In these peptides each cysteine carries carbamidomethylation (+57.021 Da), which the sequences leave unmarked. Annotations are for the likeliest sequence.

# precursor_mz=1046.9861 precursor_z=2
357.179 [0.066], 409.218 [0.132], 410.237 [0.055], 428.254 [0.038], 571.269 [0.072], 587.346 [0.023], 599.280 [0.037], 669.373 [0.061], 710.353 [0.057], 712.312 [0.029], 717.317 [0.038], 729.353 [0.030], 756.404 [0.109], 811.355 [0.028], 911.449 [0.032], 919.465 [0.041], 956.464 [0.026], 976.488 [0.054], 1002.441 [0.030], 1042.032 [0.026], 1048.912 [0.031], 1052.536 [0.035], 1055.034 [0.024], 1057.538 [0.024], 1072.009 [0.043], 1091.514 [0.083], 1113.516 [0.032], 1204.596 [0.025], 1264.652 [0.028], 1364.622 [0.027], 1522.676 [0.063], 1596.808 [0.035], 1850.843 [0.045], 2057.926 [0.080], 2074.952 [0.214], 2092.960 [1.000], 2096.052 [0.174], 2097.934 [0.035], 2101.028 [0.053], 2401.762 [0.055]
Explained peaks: 357.179 -> b3; 409.218 -> y3; 571.269 -> b5; 669.373 -> y5; 712.312 -> b7-NH3; 729.353 -> b7; 756.404 -> y6; 919.465 -> y7; 976.488 -> y8; 1002.441 -> b9; 1091.514 -> y9; 1204.596 -> y10; 1364.622 -> y11; 1522.676 -> y13; 1850.843 -> y16; 2092.960 -> precursor
ID: ELNVDGTCLDGYSFIFSR - 99%
Mods: only the fixed ones; Elemental formula: C92H137N23O31S; Calculated monoisotopic mass: 2091.9572 Da; Mass error: +0.2 ppm; Intensity explained: 60%; Bond coverage: 11 of 17; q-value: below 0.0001; Order not fixed by the main ion series: E1-L2, V4-D5, G6-T7, F14-I15, F16-R18

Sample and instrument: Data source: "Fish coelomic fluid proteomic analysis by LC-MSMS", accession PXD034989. Protease used: trypsin. Which instrument? timsTOF Pro.